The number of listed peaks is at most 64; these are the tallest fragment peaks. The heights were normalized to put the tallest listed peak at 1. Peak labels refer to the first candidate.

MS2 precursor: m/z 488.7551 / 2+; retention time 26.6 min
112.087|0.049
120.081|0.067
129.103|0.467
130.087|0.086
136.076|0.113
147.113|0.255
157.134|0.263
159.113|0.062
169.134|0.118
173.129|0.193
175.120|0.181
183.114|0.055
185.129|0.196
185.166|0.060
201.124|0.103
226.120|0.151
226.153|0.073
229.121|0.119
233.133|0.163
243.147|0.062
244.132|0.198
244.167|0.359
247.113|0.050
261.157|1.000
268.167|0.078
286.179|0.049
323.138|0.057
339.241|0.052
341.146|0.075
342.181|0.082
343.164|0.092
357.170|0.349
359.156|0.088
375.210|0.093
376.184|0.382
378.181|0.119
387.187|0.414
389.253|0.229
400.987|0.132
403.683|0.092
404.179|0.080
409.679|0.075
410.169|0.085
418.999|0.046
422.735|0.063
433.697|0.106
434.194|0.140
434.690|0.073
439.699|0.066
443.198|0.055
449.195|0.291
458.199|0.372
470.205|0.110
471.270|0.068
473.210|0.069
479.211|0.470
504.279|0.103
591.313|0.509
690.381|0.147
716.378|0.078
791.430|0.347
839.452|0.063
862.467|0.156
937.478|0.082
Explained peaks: 129.103: y1-H2O | 130.087: y1-NH3 | 147.113: y1 | 226.153: y2-H2O | 233.133: a2 | 244.167: y2 | 375.210: y3 | 471.270: y4-NH3 | 716.378: y6
Top hit: M[Oxidation]LNNIMPK
Assignment confidence: 0.80
Not ruled out: MLNNIM[Oxidation]PK [0.05]
Protein's organism: Saccharomyces cerevisiae

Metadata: The sample is from Saccharomyces cerevisiae. Conditions of this sample: material: mitochondria; genotype: fmp40 deletion; method: Orbitrap Exploris 480, DDA positive mode. Digestion of the proteins employed trypsin. Fragmentation was done with HCD.